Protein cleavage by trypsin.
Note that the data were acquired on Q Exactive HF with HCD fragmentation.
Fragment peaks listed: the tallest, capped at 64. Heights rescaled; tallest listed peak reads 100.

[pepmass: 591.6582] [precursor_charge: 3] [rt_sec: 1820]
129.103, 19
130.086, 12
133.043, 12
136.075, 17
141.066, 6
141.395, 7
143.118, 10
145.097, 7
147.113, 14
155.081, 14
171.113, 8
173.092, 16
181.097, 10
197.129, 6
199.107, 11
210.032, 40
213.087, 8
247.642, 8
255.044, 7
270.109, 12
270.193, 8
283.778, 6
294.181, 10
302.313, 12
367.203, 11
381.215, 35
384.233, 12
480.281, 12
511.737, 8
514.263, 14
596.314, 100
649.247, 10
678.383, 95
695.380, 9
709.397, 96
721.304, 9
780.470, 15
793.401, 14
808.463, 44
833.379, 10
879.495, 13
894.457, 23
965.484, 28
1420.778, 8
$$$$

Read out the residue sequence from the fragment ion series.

Given a precursor m/z of 591.6582 and a charge of 3+, the neutral mass equals 1771.953 Da.

y ions: C-terminus first, starting mass water plus a proton (19.018):
y1 147.113: +128.095 = K
y2 294.181: +147.068 = F
y3 381.215: +87.034 = S
y4 480.281: +99.066 = V
y6 678.383: +198.102 = a gap consistent with P + T
y7 793.401: +115.018 = D
y8 894.457: +101.056 = T
y9 965.484: +71.027 = A
Mass difference, last y ion to MH+: 807.48 = a stretch that the mass alone does not identify

The b series is read from the N-terminus and starts from a proton (1.007):
b2 270.193: +269.186 = a gap consistent with L/I + R
b3 384.233: +114.040 = N
b5 596.314: +212.081 = a gap consistent with D + P
b6 709.397: +113.083 = L/I
b7 808.463: +99.066 = V
b8 879.495: +71.032 = A

These singly charged ions give only part of the sequence: [gap 269.186]N[gap 212.081]LVATD[gap 198.102]VSFK. Read L as L or I.

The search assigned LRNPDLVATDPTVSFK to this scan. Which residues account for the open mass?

269.186: LR, 269.185 by calculation
212.081: PD, 212.080 by calculation
198.102: PT, 198.100 by calculation
The whole peptide comes to 1771.947 Da, against 1771.953 measured.

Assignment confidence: 0.99
Fragment assignments: 147.113 y1; 294.181 y2; 381.215 y3; 480.281 y4; 678.383 y6; 793.401 y7; 894.457 y8; 965.484 y9; 695.380 y13(2+); 270.193 b2; 384.233 b3; 596.314 b5; 709.397 b6; 808.463 b7; 879.495 b8; 129.103 y1-18; 130.086 y1-17; 367.203 b3-17; 780.470 a7; 143.118 internal VA-28; 145.097 internal AT-28; 155.081 internal AT-18; 171.113 internal VA; 173.092 internal AT; 181.097 internal PT-18; 199.107 internal PT; 213.087 internal PD